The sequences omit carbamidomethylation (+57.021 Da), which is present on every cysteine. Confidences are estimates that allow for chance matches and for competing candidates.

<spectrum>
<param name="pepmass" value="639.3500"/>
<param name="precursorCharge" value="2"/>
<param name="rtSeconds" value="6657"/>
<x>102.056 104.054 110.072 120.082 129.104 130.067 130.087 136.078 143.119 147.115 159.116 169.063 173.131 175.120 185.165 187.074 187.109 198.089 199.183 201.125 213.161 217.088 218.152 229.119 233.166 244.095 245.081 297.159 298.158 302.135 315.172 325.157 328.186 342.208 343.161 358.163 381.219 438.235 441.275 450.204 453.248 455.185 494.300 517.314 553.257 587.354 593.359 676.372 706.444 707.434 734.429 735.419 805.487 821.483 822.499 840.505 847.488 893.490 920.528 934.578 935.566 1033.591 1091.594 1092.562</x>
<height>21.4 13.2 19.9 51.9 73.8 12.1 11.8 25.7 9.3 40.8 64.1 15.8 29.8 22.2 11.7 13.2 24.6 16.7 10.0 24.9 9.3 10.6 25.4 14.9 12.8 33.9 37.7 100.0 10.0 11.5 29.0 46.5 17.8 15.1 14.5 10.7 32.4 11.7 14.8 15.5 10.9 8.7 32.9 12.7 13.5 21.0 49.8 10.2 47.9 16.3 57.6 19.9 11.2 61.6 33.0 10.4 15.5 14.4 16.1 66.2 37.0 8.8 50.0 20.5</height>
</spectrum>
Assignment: SVDELFAEIVR (99%)
Modifications: none
Calculated mass: 1276.6663 Da
Precursor error: +15.0 ppm
Share of listed intensity explained: 21%
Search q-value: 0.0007
From protein: Ras-related protein Rap-2b (RAP2B, P61225)
Species: Homo sapiens
Residues the ladder does not order: S1-V2, A7-V10
Identified fragments: 102.06 (immonium E), 120.08 (immonium F), 159.12 (a2+), 175.12 (y1+), 187.11 (b2+), 302.14 (b3+), 587.35 (y5+), 734.43 (y6+), 847.49 (y7+), 1091.59 (y9+)

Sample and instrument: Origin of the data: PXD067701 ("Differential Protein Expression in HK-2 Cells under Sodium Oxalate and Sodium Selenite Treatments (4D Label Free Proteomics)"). Species of origin: Homo sapiens. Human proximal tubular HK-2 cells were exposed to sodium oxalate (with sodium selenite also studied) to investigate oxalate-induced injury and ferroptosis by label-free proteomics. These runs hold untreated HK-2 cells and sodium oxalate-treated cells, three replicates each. Recorded for this sample: strain: HK-2; material: cells; treatment: sodium oxalate. For digestion, trypsin was used. Run on Q Exactive, fragmented with HCD.